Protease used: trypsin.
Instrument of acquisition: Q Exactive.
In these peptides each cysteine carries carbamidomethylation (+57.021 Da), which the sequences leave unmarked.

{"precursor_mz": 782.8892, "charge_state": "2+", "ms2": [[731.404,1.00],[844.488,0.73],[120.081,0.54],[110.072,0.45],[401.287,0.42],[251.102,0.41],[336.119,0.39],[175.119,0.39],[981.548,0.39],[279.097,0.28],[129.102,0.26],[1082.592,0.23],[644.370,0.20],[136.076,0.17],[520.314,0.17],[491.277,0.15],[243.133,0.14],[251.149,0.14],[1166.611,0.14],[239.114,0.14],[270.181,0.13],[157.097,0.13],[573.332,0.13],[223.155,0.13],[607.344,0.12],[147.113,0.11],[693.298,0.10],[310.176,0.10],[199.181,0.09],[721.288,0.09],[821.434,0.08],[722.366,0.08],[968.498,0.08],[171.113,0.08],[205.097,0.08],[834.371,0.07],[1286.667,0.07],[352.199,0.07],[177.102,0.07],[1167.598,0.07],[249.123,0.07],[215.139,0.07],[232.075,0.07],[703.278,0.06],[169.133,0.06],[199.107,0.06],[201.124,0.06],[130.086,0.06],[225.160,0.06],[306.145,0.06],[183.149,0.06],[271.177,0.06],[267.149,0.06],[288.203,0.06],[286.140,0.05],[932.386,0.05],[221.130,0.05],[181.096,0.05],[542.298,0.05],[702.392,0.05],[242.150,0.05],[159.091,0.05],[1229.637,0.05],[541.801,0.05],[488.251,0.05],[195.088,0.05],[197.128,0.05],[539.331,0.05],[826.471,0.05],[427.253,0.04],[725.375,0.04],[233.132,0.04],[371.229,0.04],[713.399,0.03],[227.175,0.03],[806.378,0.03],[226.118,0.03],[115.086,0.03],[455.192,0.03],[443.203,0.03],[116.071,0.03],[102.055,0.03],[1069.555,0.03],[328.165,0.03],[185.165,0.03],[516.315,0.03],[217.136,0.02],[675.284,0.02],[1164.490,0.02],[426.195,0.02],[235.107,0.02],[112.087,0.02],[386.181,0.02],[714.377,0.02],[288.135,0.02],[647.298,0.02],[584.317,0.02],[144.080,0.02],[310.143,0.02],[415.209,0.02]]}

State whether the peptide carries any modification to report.
None to report.

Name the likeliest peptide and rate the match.
DYGFTHLSAGDLLR
Probability: 0.99

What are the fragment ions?
Imm-H: 110.07
Imm-R-17: 112.09
Imm-F: 120.08
Imm-Y: 136.08
y1: 175.12
internal GF-28: 177.10
internal LL-28: 199.18
internal LS: 201.12
internal GF: 205.10
internal FT-28: 221.13
internal HL-28: 223.16
internal LL: 227.18
internal TH: 239.11
internal FT: 249.12
a2: 251.10
internal HL: 251.15
y2-17: 271.18
b2: 279.10
internal GDL: 286.14
internal GFT-18: 288.14
y2: 288.20
internal GFT: 306.15
b3: 336.12
internal THL: 352.20
internal FTH: 386.18
y3: 401.29
internal GFTH: 443.20
y9^2+: 491.28
y4: 516.32
y10^2+: 541.80
y10^2+ isotope: 542.30
y5: 573.33
y6: 644.37
a6: 693.30
b6-18: 703.28
y7-18: 713.40
y7-17: 714.38
b6: 721.29
y13^2+: 725.38
y7: 731.40
a7: 806.38
y8-18: 826.47
b7: 834.37
y8: 844.49
y9: 981.55
y10: 1082.59
b11: 1164.49

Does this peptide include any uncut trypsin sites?
No, none.

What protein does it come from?
Uridylate kinase (NCU02812, Q7SEK2), residues 171 to 184.